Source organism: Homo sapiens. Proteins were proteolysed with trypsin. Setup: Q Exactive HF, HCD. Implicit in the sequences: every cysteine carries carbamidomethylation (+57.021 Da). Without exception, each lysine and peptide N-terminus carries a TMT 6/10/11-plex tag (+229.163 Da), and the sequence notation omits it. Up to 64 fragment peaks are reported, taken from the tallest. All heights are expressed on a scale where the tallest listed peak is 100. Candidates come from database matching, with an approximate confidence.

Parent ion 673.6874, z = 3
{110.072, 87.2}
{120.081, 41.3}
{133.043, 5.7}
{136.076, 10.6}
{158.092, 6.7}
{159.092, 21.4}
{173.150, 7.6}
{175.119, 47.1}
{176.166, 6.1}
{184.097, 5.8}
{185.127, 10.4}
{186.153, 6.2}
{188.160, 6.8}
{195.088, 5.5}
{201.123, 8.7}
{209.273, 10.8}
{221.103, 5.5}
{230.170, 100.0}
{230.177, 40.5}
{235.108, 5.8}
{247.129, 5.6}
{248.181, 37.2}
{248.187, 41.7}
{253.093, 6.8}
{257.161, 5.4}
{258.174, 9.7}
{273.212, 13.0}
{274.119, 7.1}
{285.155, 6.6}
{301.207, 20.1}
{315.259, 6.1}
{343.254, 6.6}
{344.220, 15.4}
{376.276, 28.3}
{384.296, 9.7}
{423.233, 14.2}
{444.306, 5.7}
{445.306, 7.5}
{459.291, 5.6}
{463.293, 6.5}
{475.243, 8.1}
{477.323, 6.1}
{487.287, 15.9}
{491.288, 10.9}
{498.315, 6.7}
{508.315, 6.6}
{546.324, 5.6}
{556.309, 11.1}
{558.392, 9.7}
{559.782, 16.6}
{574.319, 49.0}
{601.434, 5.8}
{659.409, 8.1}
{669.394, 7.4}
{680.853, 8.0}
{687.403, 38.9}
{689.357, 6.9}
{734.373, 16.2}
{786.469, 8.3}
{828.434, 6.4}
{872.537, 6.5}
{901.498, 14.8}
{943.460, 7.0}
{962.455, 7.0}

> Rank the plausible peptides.
AWSLVDSADNSEAIRR (0.99)

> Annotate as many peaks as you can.
158.09 y1-NH3
159.09 W immonium
175.12 y1
230.17 whole tag
258.17 y4²⁺
273.21 a1
301.21 b1
423.23 y7²⁺
444.31 y3
459.29 a2
487.29 b2
498.32 y4-NH3
546.32 a3
556.31 b3-H2O
559.78 y10²⁺
574.32 b3
659.41 a4
669.39 b4-H2O
687.40 b4
786.47 b5
828.43 y7-NH3
901.50 b6
943.46 y8-NH3

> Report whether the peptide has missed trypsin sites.
Yes, 1; the enzyme did not cut after R15.

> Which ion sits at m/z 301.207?
The ion observed at m/z 301.207 is b1. It represents the first residue (A), charge 1+.